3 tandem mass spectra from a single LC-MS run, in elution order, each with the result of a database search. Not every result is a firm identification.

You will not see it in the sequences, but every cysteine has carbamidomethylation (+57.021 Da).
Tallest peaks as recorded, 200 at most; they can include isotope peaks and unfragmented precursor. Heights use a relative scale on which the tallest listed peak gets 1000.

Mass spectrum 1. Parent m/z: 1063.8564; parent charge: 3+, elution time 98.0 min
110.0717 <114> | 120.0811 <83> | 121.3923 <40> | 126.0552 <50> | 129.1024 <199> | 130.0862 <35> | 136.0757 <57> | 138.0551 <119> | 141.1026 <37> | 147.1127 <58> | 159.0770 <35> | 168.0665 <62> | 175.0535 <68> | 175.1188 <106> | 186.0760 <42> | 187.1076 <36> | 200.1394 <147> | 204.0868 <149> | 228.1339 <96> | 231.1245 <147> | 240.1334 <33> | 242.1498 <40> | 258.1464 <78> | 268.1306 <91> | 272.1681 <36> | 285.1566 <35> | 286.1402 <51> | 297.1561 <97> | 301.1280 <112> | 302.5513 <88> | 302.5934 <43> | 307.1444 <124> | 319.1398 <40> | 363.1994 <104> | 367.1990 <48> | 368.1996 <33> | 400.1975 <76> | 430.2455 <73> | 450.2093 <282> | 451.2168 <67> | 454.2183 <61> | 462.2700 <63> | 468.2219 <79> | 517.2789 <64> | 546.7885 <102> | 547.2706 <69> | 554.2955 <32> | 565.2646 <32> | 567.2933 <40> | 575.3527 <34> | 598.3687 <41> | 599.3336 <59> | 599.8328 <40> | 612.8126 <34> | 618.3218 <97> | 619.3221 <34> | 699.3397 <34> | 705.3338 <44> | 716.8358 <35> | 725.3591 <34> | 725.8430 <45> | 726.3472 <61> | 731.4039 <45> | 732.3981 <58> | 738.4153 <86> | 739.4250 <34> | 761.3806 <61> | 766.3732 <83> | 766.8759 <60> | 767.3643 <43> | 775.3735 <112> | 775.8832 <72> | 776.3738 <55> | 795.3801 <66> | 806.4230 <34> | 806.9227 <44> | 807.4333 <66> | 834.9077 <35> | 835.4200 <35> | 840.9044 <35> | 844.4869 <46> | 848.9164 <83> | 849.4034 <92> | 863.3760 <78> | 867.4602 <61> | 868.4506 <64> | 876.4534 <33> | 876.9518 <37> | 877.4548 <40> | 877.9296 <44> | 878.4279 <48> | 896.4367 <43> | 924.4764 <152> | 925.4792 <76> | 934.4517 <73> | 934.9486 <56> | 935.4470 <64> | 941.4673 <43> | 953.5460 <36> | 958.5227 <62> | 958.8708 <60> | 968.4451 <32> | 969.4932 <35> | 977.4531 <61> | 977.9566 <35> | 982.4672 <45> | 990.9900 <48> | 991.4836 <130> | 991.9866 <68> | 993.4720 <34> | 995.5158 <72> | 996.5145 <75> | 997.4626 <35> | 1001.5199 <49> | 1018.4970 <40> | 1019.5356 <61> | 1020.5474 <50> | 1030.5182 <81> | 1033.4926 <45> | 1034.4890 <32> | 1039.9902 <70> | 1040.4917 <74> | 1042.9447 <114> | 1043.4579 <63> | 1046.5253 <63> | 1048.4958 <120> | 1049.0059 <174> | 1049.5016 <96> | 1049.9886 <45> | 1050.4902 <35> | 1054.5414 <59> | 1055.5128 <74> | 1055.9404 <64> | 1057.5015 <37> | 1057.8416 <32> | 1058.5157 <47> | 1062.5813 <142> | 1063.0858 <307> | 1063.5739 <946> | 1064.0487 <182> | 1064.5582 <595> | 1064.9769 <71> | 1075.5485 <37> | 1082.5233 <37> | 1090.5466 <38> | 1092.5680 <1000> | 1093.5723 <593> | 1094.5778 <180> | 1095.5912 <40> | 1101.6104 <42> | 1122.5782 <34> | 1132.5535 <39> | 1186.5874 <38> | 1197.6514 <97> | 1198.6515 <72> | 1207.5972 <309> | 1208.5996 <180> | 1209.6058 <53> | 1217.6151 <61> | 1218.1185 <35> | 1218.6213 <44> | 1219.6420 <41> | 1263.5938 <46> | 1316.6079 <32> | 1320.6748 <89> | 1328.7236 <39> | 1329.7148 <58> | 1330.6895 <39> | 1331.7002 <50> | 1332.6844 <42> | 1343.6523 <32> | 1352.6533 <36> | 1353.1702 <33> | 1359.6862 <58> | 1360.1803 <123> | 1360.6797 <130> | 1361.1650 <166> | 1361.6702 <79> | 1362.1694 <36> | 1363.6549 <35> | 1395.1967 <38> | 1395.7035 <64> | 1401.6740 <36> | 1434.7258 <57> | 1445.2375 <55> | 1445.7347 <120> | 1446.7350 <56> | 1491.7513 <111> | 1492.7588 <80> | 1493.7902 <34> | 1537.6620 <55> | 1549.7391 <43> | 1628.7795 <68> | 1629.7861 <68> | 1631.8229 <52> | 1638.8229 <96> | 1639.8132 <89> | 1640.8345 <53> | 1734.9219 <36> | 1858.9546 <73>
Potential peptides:
1. SDKHPPKNWGDTSVFGNLDPAGEYIVSTR selected as M+2, confident
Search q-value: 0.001
What each peak is: 110.07: H immonium, 120.08: F immonium, 136.08: Y immonium, 175.12: y1, 187.11: internal-SV, 200.14: internal-NL-CO, 228.13: internal-NL, 285.16: internal-GNL, 301.13: internal-NW, 319.14: internal-FGN, 363.20: y3, 450.21: b4-H2O, 451.22: b4-H2O iso1, 462.27: y4, 468.22: b4, 546.79: y10^2, 547.27: b5-H2O, 575.35: y5, 716.84: b13-H2O^2, 725.84: b13^2, 726.35: b13^2 iso1, 738.42: y6, 739.43: y6 iso1, 766.37: b14-H2O^2, 766.88: b14-H2O^2 iso1, 775.37: b14^2, 848.92: b15^2, 867.46: y7, 924.48: y8, 925.48: y8 iso1, 934.45: b17^2, 934.95: b17^2 iso1, 935.45: b17^2 iso2, 982.47: b18-NH3^2, 990.99: b18^2, 991.48: b18^2 iso1, 991.99: b18^2 iso2, 995.52: y9, 996.51: y9 iso1, 1039.99: b19-NH3^2, 1040.49: b19-NH3^2 iso1, 1048.50: b19^2, 1049.01: b19^2 iso1, 1049.50: b19^2 iso2, 1057.50: p-NH3^3, 1057.84: p-NH3^3 iso1, 1075.55: y10-NH3, 1090.55: b9, 1092.57: y10, 1093.57: y10 iso1, 1094.58: y10 iso2, 1132.55: b21^2, 1207.60: y11, 1208.60: y11 iso1, 1209.61: y11 iso2, 1320.67: y12, 1363.65: b12, 1434.73: y13, 1491.75: y14, 1492.76: y14 iso1, 1549.74: b14, 1638.82: y15, 1639.81: y15 iso1

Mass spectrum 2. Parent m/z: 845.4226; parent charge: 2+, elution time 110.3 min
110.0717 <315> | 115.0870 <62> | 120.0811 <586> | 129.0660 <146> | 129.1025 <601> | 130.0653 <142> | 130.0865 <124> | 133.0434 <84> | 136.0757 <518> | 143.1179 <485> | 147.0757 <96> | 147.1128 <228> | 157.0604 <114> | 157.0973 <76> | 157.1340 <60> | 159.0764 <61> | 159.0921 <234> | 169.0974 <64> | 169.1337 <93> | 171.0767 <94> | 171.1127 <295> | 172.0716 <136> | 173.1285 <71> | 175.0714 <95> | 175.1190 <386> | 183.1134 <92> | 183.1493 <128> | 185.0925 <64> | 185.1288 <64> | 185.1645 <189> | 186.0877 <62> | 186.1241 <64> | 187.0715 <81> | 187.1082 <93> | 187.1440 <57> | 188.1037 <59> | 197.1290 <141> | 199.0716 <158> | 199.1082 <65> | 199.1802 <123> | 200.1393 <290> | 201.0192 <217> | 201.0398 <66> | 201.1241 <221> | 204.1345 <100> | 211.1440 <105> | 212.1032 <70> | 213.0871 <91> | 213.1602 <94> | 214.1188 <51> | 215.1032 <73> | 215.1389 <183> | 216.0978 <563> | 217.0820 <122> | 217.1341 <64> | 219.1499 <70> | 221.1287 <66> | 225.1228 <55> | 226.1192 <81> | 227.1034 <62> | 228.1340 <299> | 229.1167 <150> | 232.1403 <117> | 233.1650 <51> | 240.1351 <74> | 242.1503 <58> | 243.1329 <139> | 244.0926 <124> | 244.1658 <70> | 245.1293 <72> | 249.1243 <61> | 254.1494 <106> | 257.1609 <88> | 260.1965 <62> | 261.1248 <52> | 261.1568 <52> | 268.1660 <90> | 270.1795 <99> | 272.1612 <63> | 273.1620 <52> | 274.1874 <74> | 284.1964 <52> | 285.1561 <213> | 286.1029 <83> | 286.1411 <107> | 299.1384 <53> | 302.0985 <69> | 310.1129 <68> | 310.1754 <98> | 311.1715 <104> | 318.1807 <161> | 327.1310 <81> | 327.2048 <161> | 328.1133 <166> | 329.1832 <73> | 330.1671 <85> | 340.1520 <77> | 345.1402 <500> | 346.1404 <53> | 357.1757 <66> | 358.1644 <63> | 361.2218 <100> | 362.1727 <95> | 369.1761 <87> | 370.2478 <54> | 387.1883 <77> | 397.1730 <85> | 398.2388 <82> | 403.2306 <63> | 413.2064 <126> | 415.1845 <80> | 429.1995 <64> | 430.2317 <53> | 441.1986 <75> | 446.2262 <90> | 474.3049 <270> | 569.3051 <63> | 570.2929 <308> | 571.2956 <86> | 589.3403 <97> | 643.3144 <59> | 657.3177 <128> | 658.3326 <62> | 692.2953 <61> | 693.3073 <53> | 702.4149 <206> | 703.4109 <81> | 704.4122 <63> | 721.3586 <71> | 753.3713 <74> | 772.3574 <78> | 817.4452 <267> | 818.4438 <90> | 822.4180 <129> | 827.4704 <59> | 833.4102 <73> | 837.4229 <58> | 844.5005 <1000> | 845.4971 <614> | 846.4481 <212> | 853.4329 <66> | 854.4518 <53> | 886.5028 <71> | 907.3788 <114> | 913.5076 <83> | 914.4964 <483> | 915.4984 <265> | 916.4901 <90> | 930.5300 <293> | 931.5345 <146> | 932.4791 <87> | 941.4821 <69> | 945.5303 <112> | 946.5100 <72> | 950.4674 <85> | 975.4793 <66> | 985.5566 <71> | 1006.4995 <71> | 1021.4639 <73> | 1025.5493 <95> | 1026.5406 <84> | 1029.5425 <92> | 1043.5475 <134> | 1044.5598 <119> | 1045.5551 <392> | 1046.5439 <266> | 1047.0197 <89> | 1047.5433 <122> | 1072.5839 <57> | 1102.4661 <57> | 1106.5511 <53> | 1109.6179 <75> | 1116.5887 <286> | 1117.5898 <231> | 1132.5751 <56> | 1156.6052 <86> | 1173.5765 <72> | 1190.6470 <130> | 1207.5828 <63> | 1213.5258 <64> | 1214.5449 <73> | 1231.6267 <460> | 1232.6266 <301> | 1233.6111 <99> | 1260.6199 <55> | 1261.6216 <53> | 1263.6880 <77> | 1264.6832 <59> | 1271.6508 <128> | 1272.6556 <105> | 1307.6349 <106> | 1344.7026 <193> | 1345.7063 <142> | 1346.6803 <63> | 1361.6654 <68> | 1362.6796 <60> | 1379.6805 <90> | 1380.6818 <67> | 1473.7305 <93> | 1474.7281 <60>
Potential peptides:
1. TNELDADLDLDLSVR selected as M+1, confident
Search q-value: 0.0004
What each peak is: 175.12: y1, 188.10: a2, 199.07: b2-NH3, 216.10: b2, 257.16: y2-NH3, 274.19: y2, 302.10: internal-DAD, 327.13: b3-H2O, 328.11: b3-NH3, 340.15: internal-ELD-H2O, 345.14: b3, 346.14: b3 iso1, 357.18: internal-NEL, 358.16: internal-ELD, 361.22: y3, 415.18: internal-LDAD, 429.20: internal-ELDA, 441.20: b4-NH3, 474.30: y4, 589.34: y5, 702.41: y6, 817.45: y7, 818.44: y7 iso1, 913.51: y8-NH3, 930.53: y8, 931.53: y8 iso1, 1045.56: y9, 1116.59: y10, 1117.59: y10 iso1, 1231.63: y11, 1232.63: y11 iso1, 1344.70: y12, 1345.71: y12 iso1, 1473.73: y13, 1474.73: y13 iso1

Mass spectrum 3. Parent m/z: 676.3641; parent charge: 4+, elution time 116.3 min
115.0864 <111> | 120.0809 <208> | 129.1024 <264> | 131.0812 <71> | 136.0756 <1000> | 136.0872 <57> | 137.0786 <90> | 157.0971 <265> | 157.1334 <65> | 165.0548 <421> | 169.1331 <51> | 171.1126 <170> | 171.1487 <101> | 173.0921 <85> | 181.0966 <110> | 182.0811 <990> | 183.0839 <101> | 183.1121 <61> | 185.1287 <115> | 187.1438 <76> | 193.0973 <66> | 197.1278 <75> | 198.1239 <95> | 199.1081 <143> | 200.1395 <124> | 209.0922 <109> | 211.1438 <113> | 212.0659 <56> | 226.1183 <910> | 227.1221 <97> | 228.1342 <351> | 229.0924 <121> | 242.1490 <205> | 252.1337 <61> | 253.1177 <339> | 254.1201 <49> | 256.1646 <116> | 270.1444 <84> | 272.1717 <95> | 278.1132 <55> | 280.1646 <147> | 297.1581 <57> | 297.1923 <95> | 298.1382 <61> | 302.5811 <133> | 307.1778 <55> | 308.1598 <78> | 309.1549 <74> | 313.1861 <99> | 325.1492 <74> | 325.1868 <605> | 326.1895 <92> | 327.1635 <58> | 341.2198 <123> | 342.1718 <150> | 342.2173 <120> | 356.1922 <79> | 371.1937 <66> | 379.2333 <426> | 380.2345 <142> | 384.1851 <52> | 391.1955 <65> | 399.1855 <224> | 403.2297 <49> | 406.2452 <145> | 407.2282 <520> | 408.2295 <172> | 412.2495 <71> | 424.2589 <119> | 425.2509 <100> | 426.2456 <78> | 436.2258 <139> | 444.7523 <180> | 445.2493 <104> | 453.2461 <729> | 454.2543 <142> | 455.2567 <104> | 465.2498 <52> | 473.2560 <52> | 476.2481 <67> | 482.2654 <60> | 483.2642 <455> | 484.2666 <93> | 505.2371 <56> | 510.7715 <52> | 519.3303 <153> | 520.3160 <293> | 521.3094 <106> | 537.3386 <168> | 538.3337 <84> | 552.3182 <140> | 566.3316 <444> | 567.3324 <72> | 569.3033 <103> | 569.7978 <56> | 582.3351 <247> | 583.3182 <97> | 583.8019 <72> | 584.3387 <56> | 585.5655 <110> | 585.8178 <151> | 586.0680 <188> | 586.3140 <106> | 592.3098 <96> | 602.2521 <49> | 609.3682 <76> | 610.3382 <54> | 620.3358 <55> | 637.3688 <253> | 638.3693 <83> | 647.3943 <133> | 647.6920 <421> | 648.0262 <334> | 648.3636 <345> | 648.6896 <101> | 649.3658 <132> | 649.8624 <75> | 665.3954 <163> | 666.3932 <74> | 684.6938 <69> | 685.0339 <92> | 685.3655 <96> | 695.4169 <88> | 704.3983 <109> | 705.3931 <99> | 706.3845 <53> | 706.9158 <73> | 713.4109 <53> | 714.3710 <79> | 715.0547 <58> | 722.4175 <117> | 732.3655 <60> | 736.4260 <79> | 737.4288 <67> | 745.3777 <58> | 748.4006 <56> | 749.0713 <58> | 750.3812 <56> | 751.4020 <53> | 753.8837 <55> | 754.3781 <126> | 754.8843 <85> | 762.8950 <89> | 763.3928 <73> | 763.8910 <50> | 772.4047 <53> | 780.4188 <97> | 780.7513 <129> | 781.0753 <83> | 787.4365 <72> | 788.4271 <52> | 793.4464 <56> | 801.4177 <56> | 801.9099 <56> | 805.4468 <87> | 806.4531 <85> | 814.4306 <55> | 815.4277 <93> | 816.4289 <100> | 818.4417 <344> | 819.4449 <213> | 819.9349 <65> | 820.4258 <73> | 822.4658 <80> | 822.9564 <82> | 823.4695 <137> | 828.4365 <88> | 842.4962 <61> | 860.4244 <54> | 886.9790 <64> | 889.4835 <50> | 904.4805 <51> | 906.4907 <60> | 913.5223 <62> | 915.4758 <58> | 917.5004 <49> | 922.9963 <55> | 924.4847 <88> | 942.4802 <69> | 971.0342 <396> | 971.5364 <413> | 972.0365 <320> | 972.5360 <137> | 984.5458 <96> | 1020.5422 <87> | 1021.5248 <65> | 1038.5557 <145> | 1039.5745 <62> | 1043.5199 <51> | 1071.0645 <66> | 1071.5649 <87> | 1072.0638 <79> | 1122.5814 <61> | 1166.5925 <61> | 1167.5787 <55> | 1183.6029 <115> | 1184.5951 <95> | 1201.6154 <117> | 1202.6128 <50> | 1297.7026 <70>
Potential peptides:
1. QPVVLQGTTGGYLNNLQVPQVQLAY selected as M+2, leaning
2. QPVVLQGTTGGYLNN(+0.98)LQVPQVQLAY selected as M+1, doubtful
3. QPVVLQGTTGGYLN(+0.98)NLQVPQVQLAY selected as M+1, doubtful
4. QPVVLQGTTGGYLNNLQ(+0.98)VPQVQLAY selected as M+1, doubtful
Deamidation and a 13C precursor both add about 1 Da.
What each peak is (first sequence): 136.08: Y immonium, 137.08: Y immonium iso1, 182.08: y1, 183.08: y1 iso1, 198.12: a2, 209.09: b2-NH3, 226.12: b2, 227.12: b2 iso1, 253.12: y2, 254.12: y2 iso1, 278.11: internal-GGY, 297.19: a3, 307.18: b3-H2O, 308.16: b3-NH3, 313.19: internal-QLA, 325.19: b3, 326.19: b3 iso1, 341.22: internal-VLQ, 356.19: internal-NLQ, 391.20: internal-YLN, 406.25: b4-H2O, 407.23: b4-NH3, 408.23: b4-NH3 iso1, 424.26: b4, 453.25: internal-QVPQ, 476.25: y4-H2O, 505.24: internal-YLNN, 519.33: b5-H2O, 520.32: b5-NH3, 537.34: b5, 566.33: internal-PQVQL, 567.33: internal-PQVQL iso1, 637.37: internal-PQVQLA, 638.37: internal-PQVQLA iso1, 665.40: b6, 666.39: b6 iso1, 705.39: b7-NH3, 722.42: b7, 801.42: y7-NH3, 818.44: y7, 819.44: y7 iso1, 823.47: b8, 917.50: y8, 1020.54: b11-H2O, 1021.52: b11-NH3, 1038.56: b11, 1183.60: b12-H2O, 1201.62: b12, 1202.61: b12 iso1

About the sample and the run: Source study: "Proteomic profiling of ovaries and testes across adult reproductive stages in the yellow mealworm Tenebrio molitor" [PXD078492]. Origin (species): Tenebrio molitor. Gonad proteins digested to peptides; EASY-nLC 1200 with C18 trap and 15 cm analytical column, 120-min gradient, Q Exactive HF, data-dependent acquisition. Conditions of this sample: material: ovary; time: 1 days post-eclosion. Peptides were produced with trypsin as the protease. Acquisition details: instrument Q Exactive HF, fragmentation HCD.